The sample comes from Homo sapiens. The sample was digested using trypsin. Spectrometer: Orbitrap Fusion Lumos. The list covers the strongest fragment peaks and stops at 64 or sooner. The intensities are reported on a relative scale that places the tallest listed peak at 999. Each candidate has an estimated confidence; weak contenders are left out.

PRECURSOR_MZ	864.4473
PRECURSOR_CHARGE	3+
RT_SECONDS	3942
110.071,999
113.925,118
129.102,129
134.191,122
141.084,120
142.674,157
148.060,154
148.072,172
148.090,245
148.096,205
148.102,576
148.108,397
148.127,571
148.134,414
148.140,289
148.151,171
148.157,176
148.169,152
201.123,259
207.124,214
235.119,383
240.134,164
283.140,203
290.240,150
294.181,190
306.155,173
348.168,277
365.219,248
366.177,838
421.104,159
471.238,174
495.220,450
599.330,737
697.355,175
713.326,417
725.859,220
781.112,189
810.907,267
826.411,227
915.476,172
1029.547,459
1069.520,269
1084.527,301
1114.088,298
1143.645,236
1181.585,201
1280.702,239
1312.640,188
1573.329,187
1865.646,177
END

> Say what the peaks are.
{"y2": 294.18, "y3": 365.22, "y5": 599.33, "y9": 1029.55, "b3": 366.18, "b4": 495.22, "b6": 713.33, "b7": 826.41, "b10": 1181.59, "b11": 1312.64, "b16(2+)": 915.48, "y1-18": 129.10, "y12-17(2+)": 697.36, "b3-18": 348.17, "a2": 201.12, "internal PH-28": 207.12, "internal PH": 235.12, "internal PHA": 306.16, "immonium H": 110.07}

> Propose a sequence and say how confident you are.
1. DLHEFALQNLMHIGPLYPHAFK, probability 0.99

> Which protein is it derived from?
HEAT repeat-containing protein 5B (HEATR5B, Q9P2D3), residues 2001 to 2022.

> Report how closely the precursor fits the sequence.
Computed m/z 864.4458, giving +1.8 ppm error.

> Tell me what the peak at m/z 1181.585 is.
That's b10 at m/z 1181.585, in other words the first 10 residues (DLHEFALQNL), charge 1+.